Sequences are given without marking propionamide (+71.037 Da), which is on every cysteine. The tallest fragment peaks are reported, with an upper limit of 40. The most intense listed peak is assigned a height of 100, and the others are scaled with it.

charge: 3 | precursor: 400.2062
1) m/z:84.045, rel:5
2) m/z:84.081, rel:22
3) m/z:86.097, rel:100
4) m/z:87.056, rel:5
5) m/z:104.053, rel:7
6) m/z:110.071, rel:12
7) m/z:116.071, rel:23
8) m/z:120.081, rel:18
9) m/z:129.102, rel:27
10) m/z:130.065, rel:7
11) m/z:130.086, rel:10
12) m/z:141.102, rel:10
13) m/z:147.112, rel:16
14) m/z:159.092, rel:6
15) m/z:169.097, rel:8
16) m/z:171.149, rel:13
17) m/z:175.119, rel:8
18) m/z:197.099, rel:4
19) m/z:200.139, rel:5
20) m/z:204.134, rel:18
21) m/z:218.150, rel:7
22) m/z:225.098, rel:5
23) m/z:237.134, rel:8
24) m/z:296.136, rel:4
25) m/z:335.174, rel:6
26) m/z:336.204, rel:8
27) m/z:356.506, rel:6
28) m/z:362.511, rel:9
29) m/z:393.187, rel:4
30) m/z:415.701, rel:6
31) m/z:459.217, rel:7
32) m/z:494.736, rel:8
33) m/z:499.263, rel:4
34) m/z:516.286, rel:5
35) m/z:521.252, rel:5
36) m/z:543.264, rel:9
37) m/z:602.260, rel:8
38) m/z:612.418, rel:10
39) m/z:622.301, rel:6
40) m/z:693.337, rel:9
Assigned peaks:
m/z 147.112: y1 +K
m/z 204.134: y2 +G
m/z 335.174: y3 +M
m/z 521.252: y4 +W
m/z 622.301: y5 +T
m/z 693.337: y6 +A
m/z 415.701: y7^2+ +H
m/z 459.217: y8^2+ +S
m/z 494.736: y9^2+ +A
m/z 543.264: y10^2+ +P
m/z 362.511: y10^3+
m/z 129.102: y1-H2O
m/z 130.086: y1-NH3
m/z 141.102: PA-CO internal
m/z 169.097: PA internal
m/z 225.098: SH internal
m/z 296.136: ASH internal
m/z 393.187: PASH internal
m/z 84.081: imm(K-NH3)
m/z 86.097: imm(L/I)
m/z 104.053: imm(M)
m/z 110.071: imm(H)
m/z 159.092: imm(W)
Best match: LPASHATWMGK
Conf.: 99%
PTMs: none
Molecular formula: C54H83N15O14S
Calculated monoisotopic mass: 1197.5965 Da
Error: +0.3 ppm
Bonds covered: 10 of 10
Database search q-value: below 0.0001
Observed mass: 1197.597 Da

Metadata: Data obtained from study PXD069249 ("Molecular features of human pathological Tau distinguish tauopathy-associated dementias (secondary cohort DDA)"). The origin of the sample is Homo sapiens. Brain homogenised, sarkosyl-insoluble fraction isolated, FASP digestion with trypsin, C18 desalting; nanoLC (120 min gradient, C18) on Q Exactive, label-free DDA with HCD. Experimental condition: material: brain tissue, Brodmann area 39; extract: sarkosyl-insoluble fraction; clinical group: Pick's disease. Digested with trypsin. For these measurements the instrument was Q Exactive HF and fragmentation was done by HCD.